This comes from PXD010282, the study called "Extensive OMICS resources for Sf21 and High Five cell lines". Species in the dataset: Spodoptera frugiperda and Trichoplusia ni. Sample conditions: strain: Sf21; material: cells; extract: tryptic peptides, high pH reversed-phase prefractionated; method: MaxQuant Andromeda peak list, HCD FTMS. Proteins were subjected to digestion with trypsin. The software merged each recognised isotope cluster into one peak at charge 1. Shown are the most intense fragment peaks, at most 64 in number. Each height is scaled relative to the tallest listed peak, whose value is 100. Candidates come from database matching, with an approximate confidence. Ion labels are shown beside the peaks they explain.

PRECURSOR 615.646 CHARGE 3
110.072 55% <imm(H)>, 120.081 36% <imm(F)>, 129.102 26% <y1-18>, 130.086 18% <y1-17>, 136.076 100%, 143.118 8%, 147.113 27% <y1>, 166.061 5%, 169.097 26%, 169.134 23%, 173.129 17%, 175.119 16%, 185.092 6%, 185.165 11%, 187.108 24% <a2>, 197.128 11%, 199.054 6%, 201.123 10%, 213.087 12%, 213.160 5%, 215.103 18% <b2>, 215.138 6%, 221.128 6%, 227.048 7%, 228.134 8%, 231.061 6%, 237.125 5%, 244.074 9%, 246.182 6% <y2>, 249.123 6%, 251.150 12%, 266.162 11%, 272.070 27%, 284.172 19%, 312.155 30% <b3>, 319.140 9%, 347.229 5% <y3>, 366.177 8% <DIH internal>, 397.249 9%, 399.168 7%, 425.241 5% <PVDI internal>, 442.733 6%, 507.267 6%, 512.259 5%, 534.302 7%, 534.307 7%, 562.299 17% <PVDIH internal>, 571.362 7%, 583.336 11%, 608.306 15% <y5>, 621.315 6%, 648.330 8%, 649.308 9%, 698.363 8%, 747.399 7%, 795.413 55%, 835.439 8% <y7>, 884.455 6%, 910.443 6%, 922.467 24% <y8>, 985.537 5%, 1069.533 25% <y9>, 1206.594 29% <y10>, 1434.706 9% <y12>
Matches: {"VDPVDIHFSNITC(+57.02)TVK": 0.99}
Share of listed intensity explained: 41%; Bonds covered: 11 of 15; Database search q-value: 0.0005; Protein: ATP-binding cassette sub-family G member 1 (LOC118265168, A0A9R0EHH0); Location: 62-77; Neutral mass: 1843.916 Da